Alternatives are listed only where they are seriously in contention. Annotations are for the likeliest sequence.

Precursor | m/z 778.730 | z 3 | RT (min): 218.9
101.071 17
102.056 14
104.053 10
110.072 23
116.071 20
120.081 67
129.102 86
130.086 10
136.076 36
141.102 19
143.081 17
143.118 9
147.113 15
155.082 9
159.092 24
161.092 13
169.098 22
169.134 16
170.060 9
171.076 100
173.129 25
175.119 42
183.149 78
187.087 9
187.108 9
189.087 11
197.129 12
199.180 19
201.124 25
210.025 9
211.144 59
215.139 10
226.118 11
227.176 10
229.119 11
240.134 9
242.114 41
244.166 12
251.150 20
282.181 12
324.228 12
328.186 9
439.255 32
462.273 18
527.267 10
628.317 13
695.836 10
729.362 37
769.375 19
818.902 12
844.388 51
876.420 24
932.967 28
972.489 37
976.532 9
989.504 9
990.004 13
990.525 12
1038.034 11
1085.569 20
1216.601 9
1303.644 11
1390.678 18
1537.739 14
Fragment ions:
175.119	y1
527.267	y4
628.317	y5
729.362	y6
844.388	y7
972.489	y8
1085.569	y9
1216.601	y10
1303.644	y11
1390.678	y12
695.836	y12++
1537.739	y13
769.375	y13++
818.902	y14++
876.420	y15++
932.967	y16++
989.504	y17++
1038.034	y18++
189.087	b2
171.076	b2-H2O
242.114	b3-H2O
161.092	a2
141.102	int AP-CO
169.098	int AP
183.149	int PL-CO
199.180	int LL-CO
201.124	int LD-CO
211.144	int PL
227.176	int LL
229.119	int LD
282.181	int APL
324.228	int PLL
328.186	int LDV
439.255	int PLLD
101.071	Imm-Q
104.053	Imm-M
110.072	Imm-H
120.081	Imm-F
990.004	y17++ 13C
Interpretation: STAPLLDVFSSMLKDTTSQHR
Assignment confidence: 0.99
Molecular formula: C100H164N28O34S
Cleavages seen: 17 of 20
Protein: Death-inducer obliterator 1 (DIDO1, Q9BTC0)
Measured neutral mass: 2333.168 Da
Order not shown by the fragments: S1-T2, S18-H20

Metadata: This sample is of Homo sapiens origin. The sample: material: peripheral blood mononuclear cells; treatment: inflammatory stimulation plus dexamethasone; extract: nuclear proteins; method: Q Exactive LC-MS/MS. Cleaved with trypsin. Fragment ions were generated by HCD.